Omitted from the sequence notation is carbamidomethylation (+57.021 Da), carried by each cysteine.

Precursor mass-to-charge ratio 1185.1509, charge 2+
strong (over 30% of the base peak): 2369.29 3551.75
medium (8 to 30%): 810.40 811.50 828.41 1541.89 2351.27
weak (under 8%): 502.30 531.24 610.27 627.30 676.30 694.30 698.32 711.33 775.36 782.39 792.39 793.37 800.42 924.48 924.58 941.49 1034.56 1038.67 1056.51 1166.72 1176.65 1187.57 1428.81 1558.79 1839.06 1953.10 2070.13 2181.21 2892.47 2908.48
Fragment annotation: y4 (502.30); y7 (811.50); y8 (924.58); y10 (1166.72); y12 (1428.81); y13 (1541.89); y16 (1839.06); y17 (1953.10); y18^2 (1034.56); y19 (2181.21); b5 (531.24); b8 (828.41); b9 (941.49); b10 (1056.51); b14 (1558.79); b7-H2O (711.33); b8-H2O (810.40); precursor (2369.29)
Rank 1: STIDNPTVIDFELLPLVDLVR, probability 0.99
Modifications: none; Elemental formula: C108H177N25O34; Monoisotopic mass: 2368.2890 Da; Precursor error: -0.7 ppm; Intensity explained: 63%

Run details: The peptides come from proteins digested with trypsin. Acquisition was done on timsTOF Pro.